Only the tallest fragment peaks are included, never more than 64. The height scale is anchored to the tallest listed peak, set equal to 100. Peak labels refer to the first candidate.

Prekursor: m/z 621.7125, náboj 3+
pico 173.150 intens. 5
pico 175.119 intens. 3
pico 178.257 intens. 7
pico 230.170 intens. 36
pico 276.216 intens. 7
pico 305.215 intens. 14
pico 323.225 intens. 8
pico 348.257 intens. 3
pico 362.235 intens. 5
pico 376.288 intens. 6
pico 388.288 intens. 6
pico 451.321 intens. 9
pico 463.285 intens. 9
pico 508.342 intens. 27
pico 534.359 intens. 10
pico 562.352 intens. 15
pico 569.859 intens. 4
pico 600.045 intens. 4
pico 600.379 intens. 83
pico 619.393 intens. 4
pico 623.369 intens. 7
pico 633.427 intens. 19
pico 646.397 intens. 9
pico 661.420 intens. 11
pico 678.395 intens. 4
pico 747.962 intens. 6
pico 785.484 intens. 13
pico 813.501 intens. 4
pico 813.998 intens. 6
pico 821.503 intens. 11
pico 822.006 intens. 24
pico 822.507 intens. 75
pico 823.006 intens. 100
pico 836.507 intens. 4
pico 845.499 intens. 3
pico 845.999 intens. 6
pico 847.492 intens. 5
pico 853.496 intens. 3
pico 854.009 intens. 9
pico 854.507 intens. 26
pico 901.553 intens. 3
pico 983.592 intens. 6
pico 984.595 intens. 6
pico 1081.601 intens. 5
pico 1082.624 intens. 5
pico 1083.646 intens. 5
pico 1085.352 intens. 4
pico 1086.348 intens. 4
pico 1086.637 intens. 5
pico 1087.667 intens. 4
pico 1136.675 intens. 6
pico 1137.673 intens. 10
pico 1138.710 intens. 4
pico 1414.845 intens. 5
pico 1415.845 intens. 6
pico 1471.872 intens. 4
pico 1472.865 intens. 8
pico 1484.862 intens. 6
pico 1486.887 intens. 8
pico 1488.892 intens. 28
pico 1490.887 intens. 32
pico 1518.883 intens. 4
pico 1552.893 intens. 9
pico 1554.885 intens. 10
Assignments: 305.215 is cleaved tag; 362.235 is b1; 451.321 is y1; 463.285 is b2; 508.342 is y2; 534.359 is a3; 562.352 is b3; 600.379 is prec-CH4SO 3+; 623.369 is y3; 633.427 is a4; 661.420 is b4; 678.395 is b7 2+; 1138.710 is y5-CH4SO; 1484.862 is y8-NH3
Possible identities:
- [TMTpro]-GTVVM[Oxidation]K[TMTpro]DGK[TMTpro] - 90%
Mods: a TMTpro tag on the N-terminus, oxidation on M5, a TMTpro tag on K6 and a TMTpro tag on K9
Molecular formula: C63[13C]21H146N14[15N]6O23S
Mass error: +2.1 ppm
Explained intensity: 28%
Bonds covered: 7 of 8
Source protein: NAD(P) transhydrogenase, mitochondrial (Nnt, Q61941)
Protein positions: 425-433
Order not shown by the fragments: M5-K6

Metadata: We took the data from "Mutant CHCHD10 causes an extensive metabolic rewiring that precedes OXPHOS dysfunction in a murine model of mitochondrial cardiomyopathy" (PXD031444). The sample is from Mus musculus. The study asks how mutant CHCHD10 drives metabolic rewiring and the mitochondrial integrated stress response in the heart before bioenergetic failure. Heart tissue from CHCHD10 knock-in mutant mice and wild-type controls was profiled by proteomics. Proteolysis was carried out with trypsin. The measurements used Orbitrap Fusion Lumos as the mass spectrometer and HCD for fragmentation.